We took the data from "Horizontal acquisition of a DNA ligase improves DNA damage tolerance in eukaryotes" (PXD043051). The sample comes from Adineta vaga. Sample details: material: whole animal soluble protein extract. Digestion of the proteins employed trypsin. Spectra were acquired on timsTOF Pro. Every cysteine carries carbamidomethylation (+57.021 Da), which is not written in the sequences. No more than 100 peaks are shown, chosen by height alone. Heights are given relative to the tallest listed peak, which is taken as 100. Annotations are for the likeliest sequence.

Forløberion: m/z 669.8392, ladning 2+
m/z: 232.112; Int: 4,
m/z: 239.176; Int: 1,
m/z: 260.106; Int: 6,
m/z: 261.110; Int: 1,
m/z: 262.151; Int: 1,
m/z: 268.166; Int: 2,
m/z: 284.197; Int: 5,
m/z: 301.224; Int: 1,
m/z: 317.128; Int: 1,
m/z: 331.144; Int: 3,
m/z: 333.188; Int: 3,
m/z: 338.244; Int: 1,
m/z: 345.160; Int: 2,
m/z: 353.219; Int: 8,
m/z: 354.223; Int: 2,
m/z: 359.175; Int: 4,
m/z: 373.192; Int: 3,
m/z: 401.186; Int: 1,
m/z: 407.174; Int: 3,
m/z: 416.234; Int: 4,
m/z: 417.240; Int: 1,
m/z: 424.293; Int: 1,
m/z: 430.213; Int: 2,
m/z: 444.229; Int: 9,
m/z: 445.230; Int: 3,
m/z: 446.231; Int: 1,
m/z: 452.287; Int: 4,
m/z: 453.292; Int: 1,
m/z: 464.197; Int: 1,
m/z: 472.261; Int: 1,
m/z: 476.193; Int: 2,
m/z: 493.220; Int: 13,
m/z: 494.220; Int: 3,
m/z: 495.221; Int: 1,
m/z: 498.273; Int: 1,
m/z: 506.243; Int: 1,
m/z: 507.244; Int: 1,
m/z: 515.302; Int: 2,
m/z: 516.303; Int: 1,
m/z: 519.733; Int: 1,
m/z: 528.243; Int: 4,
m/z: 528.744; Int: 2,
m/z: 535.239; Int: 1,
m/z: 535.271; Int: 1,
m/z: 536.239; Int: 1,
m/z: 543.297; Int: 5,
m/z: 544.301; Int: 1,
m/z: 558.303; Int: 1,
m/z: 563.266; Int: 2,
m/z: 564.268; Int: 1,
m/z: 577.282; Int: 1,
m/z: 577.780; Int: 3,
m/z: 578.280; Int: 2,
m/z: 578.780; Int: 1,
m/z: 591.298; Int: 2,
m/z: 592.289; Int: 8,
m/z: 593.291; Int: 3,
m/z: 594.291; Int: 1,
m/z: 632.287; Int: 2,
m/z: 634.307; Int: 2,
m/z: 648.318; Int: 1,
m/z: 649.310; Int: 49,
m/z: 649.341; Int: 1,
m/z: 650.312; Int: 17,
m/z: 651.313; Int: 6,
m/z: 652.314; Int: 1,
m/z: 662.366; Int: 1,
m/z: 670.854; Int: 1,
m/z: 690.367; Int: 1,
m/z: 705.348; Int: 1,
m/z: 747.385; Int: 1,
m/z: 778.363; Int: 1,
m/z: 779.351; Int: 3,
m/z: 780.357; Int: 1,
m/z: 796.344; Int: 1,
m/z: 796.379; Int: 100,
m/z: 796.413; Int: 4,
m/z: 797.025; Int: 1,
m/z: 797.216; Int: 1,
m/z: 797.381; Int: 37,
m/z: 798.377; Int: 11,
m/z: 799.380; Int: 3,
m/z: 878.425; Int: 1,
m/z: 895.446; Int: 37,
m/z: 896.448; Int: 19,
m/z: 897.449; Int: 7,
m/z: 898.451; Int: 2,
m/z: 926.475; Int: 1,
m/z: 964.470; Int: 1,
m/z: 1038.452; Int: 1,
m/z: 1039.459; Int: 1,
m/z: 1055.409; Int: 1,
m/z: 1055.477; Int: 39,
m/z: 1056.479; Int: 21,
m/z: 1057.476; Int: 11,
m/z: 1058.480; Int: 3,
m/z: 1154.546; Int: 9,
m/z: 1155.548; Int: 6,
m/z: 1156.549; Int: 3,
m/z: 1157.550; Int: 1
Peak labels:
| m/z | ion |
|---|---|
| 232.112 | internal VC-CO |
| 260.106 | internal VC |
| 261.110 | internal VC isotope |
| 262.151 | y2 |
| 284.197 | b3 |
| 317.128 | internal GVC |
| 331.144 | internal VCA |
| 333.188 | y3 |
| 359.175 | internal VCV |
| 373.192 | internal LVC |
| 407.174 | internal CVF |
| 416.234 | a4 |
| 417.240 | a4 isotope |
| 444.229 | b4 |
| 445.230 | b4 isotope |
| 446.231 | b4 2nd isotope |
| 464.197 | internal CVFG |
| 472.261 | internal LVCV |
| 476.193 | y4-NH3 |
| 493.220 | y4 |
| 494.220 | y4 isotope |
| 495.221 | y4 2nd isotope |
| 506.243 | internal VCVF |
| 515.302 | a5 |
| 516.303 | a5 isotope |
| 519.733 | y9-NH3++ |
| 528.243 | y9++ |
| 528.744 | y9++ isotope |
| 543.297 | b5 |
| 544.301 | b5 isotope |
| 577.780 | y10++ |
| 578.280 | y10++ isotope |
| 578.780 | y10++ 2nd isotope |
| 592.289 | y5 |
| 593.291 | y5 isotope |
| 594.291 | y5 2nd isotope |
| 632.287 | y6-NH3 |
| 649.310 | y6 |
| 650.312 | y6 isotope |
| 651.313 | y6 2nd isotope |
| 652.314 | y6 3rd isotope |
| 662.366 | a6 |
| 690.367 | b6 |
| 747.385 | b7 |
| 778.363 | y7-H2O |
| 779.351 | y7-NH3 |
| 780.357 | y7-NH3 isotope |
| 796.379 | y7 |
| 878.425 | y8-NH3 |
| 895.446 | y8 |
| 896.448 | y8 isotope |
| 897.449 | y8 2nd isotope |
| 898.451 | y8 3rd isotope |
| 1038.452 | y9-NH3 |
| 1039.459 | y9-NH3 isotope |
| 1055.477 | y9 |
| 1056.479 | y9 isotope |
| 1057.476 | y9 2nd isotope |
| 1058.480 | y9 3rd isotope |
| 1154.546 | y10 |
| 1155.548 | y10 isotope |
| 1156.549 | y10 2nd isotope |
| 1157.550 | y10 3rd isotope |
Likeliest peptide: ALVCVFGVCASR
ID confidence: 0.99
PTMs: only the fixed ones; Chemical formula: C57H95N17O16S2; Calculated monoisotopic mass: 1337.6584 Da; Intensity explained: 81%; Bonds covered: 9 of 11; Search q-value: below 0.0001; Observed mass: 1337.664 Da; Stretches of unproven order: A1-L2, S11-R12